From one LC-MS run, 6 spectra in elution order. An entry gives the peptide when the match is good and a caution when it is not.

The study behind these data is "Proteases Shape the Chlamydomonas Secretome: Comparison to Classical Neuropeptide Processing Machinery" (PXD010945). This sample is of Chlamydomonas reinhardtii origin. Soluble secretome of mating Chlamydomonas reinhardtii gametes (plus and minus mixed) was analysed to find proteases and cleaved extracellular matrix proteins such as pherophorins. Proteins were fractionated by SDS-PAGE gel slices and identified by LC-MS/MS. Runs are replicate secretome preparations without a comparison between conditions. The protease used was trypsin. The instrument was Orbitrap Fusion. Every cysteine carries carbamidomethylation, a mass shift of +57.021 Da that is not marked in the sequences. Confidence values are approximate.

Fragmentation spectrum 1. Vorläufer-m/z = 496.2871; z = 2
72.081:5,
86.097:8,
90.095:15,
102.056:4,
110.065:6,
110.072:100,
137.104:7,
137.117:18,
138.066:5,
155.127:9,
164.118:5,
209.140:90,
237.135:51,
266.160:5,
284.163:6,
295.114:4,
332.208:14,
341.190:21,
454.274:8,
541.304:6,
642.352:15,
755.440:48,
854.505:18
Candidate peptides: no peptide assigned

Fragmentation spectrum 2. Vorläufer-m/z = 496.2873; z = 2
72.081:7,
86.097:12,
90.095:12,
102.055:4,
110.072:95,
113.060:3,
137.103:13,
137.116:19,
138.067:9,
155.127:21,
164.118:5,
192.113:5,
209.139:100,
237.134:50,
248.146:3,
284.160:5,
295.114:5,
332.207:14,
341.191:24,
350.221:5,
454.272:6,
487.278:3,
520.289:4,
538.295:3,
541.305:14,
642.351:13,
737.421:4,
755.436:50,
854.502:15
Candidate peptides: not identified

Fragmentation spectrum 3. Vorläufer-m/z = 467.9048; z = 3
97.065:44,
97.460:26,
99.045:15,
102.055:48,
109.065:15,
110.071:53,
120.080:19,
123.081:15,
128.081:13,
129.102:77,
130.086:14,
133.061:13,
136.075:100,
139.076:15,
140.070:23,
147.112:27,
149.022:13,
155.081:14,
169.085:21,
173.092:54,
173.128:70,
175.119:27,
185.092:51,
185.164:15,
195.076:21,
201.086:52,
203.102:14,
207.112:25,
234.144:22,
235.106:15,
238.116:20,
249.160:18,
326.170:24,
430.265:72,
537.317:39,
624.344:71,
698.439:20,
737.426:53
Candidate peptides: unassigned

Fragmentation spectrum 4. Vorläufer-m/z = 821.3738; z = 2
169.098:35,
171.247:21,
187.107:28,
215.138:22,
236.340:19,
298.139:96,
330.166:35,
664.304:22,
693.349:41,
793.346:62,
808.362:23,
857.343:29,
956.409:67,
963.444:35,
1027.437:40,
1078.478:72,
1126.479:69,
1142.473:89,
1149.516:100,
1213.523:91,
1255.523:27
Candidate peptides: unidentified

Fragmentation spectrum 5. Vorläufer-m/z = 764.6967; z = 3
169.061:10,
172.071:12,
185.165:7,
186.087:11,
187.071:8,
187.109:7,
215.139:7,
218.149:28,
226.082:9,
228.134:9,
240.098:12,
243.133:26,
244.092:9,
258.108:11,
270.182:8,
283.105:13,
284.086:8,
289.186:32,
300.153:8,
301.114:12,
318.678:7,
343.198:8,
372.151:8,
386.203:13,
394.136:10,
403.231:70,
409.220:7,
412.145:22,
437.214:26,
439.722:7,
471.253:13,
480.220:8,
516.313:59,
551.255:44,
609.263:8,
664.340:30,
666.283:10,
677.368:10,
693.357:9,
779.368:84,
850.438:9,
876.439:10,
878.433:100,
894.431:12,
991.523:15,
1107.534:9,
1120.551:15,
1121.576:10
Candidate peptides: unidentified

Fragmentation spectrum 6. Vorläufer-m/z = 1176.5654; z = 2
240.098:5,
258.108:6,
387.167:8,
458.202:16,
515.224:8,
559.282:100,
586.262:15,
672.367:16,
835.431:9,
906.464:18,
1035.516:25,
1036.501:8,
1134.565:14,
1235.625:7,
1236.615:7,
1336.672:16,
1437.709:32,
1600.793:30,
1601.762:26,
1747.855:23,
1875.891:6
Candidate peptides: no reliable match
A peptide near this m/z would explain some peaks: EQFAGAFYTTTVEAYIPETGR/2 at m/z 1176.06, with b2 258.11, y5 559.28, y6 672.37, y7 835.43, y8 906.46, y9 1035.52, y11 1235.63, y12 1336.67, y14 1600.79, y15 1747.86